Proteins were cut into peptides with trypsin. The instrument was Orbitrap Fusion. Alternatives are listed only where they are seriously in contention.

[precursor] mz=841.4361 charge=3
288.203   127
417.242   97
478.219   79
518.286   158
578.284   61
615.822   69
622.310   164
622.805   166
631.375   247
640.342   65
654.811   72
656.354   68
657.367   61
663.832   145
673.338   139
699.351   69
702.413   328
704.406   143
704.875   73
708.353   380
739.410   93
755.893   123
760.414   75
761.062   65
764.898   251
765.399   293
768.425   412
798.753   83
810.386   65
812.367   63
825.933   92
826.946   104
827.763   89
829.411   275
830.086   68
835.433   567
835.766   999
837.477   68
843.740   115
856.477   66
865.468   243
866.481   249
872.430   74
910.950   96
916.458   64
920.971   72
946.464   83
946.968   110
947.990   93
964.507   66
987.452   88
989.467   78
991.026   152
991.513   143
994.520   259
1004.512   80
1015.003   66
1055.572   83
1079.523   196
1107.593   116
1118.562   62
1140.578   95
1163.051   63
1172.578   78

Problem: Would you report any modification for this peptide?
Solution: No modification to report.

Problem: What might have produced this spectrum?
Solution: ELGDKLTDDQKTAIEYALTELR (very strong, 99%)

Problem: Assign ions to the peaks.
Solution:
mz,ion
288.203,y2
417.242,y3
518.286,y4
622.310,b11++
631.375,y5
640.342,y11++
656.354,b6
663.832,b12-H2O++
699.351,b13-H2O++
702.413,y6
704.406,y12++
708.353,b13++
739.410,b7-H2O
755.893,b14-H2O++
764.898,b14++
765.399,b14++ 13C
768.425,y13++
825.933,y14++
829.411,b15++
835.433,p-H2O+++
835.766,p-NH3+++
865.468,y7
872.430,b8
910.950,b16++
946.464,b17++
946.968,b17++ 13C
987.452,b9
994.520,y8
1107.593,y9
1140.578,y20++

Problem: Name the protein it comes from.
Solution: Chaperone protein DnaK (dnaK, A0AAC9CWC2, Flavobacterium anhuiense), residues 546 to 567.

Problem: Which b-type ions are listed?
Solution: b6, b8, b9, b11, b13, b14, b15, b16 and b17.